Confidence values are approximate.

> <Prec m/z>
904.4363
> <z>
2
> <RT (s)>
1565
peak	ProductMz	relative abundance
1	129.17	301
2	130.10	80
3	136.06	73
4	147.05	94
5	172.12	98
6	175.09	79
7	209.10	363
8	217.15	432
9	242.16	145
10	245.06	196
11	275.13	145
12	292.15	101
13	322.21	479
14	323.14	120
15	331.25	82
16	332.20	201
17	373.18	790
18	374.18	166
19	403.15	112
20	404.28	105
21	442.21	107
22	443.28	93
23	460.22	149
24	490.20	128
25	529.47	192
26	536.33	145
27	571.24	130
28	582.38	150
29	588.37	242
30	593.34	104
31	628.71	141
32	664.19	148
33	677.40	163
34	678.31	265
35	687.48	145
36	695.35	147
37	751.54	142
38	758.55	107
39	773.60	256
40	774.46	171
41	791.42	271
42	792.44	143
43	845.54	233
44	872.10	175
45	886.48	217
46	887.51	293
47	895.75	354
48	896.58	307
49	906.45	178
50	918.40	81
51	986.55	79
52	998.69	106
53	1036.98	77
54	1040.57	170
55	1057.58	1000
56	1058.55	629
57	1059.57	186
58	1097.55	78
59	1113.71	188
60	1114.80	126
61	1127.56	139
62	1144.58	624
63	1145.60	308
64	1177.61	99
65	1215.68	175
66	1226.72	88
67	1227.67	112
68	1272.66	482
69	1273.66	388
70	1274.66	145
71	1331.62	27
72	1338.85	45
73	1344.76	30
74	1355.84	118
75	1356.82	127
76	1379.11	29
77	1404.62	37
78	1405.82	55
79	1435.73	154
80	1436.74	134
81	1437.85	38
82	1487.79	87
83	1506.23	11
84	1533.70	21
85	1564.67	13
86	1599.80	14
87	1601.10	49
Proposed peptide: MIQYGASPDGTVQQGQK
Probability correct: 99%
Alternative assignments: nothing close
Modifications: none | Chemical formula: C76H122N22O27S | Error: +0.6 ppm | Residues the ladder does not order: M1-I2, P8-D9, G10-T11
Ions assigned: y1 at 147.05; y2 at 275.13; y3 at 332.20; y4 at 460.22; y5 at 588.37; y6 at 687.48; y8 at 845.54; y10 at 1057.58; y10^2 at 529.47; y11 at 1144.58; y12 at 1215.68; y13 at 1272.66; y14 at 1435.73; b2 at 245.06; b3 at 373.18; b4 at 536.33; b5 at 593.34; b6 at 664.19; b15 at 1533.70; y1-H2O at 129.17; y4-H2O at 442.21; y5-NH3 at 571.24; y10-NH3 at 1040.57; y11-NH3 at 1127.56; b13-NH3 at 1331.62; a2 at 217.15; p-H2O^2 at 895.75; immonium Y at 136.06; b3 M+1 at 374.18; y10 M+1 at 1058.55; y11 M+1 at 1145.60; y13 M+1 at 1273.66; y14 M+1 at 1436.74

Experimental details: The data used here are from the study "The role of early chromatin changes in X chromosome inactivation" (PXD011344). The sample derives from Mus musculus. Conditions of this sample: strain: TX1072 female embryonic stem cell line or derived clone; material: embryonic stem cell nuclear extract; extract: anti-FLAG immunoprecipitation, on-bead digest. Protease used: trypsin. The measurements used Orbitrap Fusion as the mass spectrometer and HCD for fragmentation. MS2 resolution: low (0.5 m/z tolerance).